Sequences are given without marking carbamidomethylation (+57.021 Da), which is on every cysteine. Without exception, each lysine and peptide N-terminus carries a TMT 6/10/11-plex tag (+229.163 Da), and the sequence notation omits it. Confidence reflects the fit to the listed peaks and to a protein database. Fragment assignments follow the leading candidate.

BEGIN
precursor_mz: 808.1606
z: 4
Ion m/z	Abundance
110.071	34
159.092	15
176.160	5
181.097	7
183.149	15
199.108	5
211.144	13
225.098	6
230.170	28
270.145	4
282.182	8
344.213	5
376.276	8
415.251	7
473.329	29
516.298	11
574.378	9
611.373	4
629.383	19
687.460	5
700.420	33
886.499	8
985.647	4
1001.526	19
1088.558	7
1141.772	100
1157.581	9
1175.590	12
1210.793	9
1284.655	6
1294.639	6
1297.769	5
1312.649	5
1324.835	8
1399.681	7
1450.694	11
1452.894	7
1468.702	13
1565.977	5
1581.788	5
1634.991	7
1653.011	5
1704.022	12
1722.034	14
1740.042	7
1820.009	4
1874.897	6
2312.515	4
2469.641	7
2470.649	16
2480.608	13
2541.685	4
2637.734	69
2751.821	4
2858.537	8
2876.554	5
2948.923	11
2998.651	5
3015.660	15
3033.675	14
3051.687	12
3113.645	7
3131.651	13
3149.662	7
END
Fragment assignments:
376.276 y1
473.329 y2
574.378 y3
687.460 y4
1141.772 y6
344.213 b1
415.251 b2
516.298 b3
629.383 b4
700.420 b5
886.499 b6
1001.526 b7
1088.558 b8
1175.590 b9
1312.649 b10
1399.681 b11
1210.793 y7-H3PO4
1324.835 y8-H3PO4
1452.894 y9-H3PO4
1565.977 y10-H3PO4
1820.009 y12-H3PO4
611.373 b4-H2O
1157.581 b9-H2O
1294.639 b10-H2O
1468.702 b12-H3PO4
1581.788 b13-H3PO4
1284.655 a10
181.097 internal TP-H2O
199.108 internal TP
225.098 internal SH
110.071 imm(H)
159.092 imm(W)
230.170 intact tag
Match: NATLAWDSSHSS[+79.9663]IQNS[+79.9663]PKLTPK, medium, 65% or NATLAWDSSHS[+79.9663]SIQNS[+79.9663]PKLTPK, very low, 25% or NATLAWDSS[+79.9663]HSSIQNS[+79.9663]PKLTPK, very low, 5%
Measured neutral mass: 3228.613 Da

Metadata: The sample was taken from Homo sapiens. Sample conditions: strain: SPC2 induced pluripotent stem cell line; material: iPSC-derived alveolar epithelial type 2 cells; time: day 113 of differentiation; medium: CK+DCI medium, 3D Matrigel alveolospheres. The protease used was trypsin. MS used: Q Exactive HF-X. The software merged each recognised isotope cluster into one peak at charge 1.